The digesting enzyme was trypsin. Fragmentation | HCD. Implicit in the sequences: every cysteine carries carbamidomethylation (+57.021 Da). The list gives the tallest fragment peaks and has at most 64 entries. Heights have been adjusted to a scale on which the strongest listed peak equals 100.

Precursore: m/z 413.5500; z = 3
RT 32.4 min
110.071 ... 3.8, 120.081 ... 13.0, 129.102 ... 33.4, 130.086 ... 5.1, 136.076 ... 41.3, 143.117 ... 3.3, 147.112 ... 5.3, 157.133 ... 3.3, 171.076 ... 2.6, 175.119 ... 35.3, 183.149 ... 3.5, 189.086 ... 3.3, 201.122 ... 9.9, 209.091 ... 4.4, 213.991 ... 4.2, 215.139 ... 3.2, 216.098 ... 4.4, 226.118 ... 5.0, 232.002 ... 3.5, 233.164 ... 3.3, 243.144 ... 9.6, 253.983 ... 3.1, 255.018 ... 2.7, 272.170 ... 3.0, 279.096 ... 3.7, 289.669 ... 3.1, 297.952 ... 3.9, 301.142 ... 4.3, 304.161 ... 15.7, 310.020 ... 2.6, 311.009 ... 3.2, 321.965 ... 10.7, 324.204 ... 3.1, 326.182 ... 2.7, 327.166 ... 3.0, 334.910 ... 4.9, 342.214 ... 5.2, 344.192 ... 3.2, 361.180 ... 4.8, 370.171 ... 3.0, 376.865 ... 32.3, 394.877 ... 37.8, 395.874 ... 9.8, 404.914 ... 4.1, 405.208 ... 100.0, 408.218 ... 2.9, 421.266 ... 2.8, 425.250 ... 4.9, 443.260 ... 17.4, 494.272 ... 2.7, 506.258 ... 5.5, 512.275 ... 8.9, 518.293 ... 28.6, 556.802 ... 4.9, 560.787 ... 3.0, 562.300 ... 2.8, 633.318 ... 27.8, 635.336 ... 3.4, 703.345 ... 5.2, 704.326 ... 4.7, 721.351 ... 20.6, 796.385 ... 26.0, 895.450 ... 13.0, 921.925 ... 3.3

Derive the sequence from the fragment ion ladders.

The precursor's neutral mass is 1237.628 Da, given m/z 413.5500 and charge 3+.

y ladder (C-terminus first), start = water + proton (19.018):
y1 175.119: +156.101 = R
y2 304.161: +129.042 = E
y3 405.208: +101.047 = T
y4 518.293: +113.085 = L/I
y5 633.318: +115.025 = D
y6 796.385: +163.067 = Y
y7 895.450: +99.065 = V
Intact peptide (MH+) less the final y ion: 343.19 = unidentified residues

Starting from a proton (1.007), the b series reads from the N-terminus:
b2 216.098: +215.091 = possibly N + T, or Q + S (order not shown)
b3 344.192: +128.094 = K
b4 443.260: +99.068 = V
b6 721.351: +278.091 = possibly D + Y, or F + M, or M + M(+15.99) (order not shown)

Reading, N- to C-terminus: [gap 215.091]KVYDLTER (unresolved stretches are given as masses). I and L are not distinguished.

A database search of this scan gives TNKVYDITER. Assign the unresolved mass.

215.091 = TN (calculated 215.091)
Calculated mass 1237.630 Da; observed 1237.628 Da.

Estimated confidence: confident, 99%
Peak labels: 136.076 -> imm. Y | 175.119 -> y1 | 215.139 -> int(IT) | 216.098 -> b2 | 243.144 -> int(NK) | 279.096 -> int(YD) | 304.161 -> y2 | 326.182 -> b3-H2O | 327.166 -> b3-NH3 | 342.214 -> int(NKV) | 344.192 -> b3 | 361.180 -> b6++ | 405.208 -> y3 | 425.250 -> b4-H2O | 443.260 -> b4 | 506.258 -> int(KVYD) | 512.275 -> y8++ | 518.293 -> y4 | 560.787 -> y9-NH3++ | 633.318 -> y5 | 703.345 -> b6-H2O | 704.326 -> b6-NH3 | 721.351 -> b6 | 796.385 -> y6 | 895.450 -> y7